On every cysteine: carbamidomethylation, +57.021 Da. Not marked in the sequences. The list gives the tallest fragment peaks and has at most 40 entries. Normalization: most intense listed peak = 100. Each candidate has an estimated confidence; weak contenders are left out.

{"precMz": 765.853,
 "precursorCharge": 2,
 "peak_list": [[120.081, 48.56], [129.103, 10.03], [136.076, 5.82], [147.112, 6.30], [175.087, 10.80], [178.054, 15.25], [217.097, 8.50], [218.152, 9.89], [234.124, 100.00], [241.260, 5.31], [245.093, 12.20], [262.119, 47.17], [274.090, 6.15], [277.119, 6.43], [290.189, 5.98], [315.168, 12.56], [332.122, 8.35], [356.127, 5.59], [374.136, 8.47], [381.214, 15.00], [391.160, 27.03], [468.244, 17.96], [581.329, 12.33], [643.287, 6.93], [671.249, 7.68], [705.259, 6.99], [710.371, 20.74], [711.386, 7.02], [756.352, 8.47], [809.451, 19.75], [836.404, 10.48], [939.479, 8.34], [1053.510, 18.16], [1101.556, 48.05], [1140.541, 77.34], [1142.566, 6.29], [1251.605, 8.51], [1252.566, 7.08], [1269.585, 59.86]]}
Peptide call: NFESDEVELSYAK [99%]
Modifications: none; Intensity explained: 70%; Bonds covered: 9 of 12; Protein: Heterogeneous nuclear ribonucleoprotein U (HNRNPU, Q00839); Observed mass: 1529.691 Da; Stretches of unproven order: N1-F2, D5-V7
Fragment assignments: [(120.08, "imm F"), (129.10, "y1-18"), (136.08, "imm Y"), (147.11, "y1"), (218.15, "y2"), (234.12, "a2"), (245.09, "b2-17"), (262.12, "b2"), (277.12, "FE internal"), (374.14, "b3-17"), (381.21, "y3"), (391.16, "b3"), (468.24, "y4"), (581.33, "y5"), (710.37, "y6"), (1053.51, "y9"), (1140.54, "y10"), (1252.57, "y11-17"), (1269.59, "y11")]

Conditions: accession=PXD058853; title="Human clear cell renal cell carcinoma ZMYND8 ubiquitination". The biological source of the sample is Homo sapiens. The study asks how the ubiquitin ligase adaptor SPOP modifies ZMYND8 in clear cell renal cell carcinoma and drives mTOR inhibitor resistance. For this dataset, tagged ZMYND8 was co-expressed with ubiquitin and SPOP in 293T cells and immunopurified (anti-HA or anti-Flag) to map ubiquitination sites. Sample details: strain: HEK293T; material: cell lysate immunoprecipitate; genotype: overexpression of tagged ZMYND8, ubiquitin and SPOP. Peptides were produced with trypsin as the protease. Instrument for these spectra: LTQ Orbitrap Elite. The software merged each recognised isotope cluster into one peak at charge 1.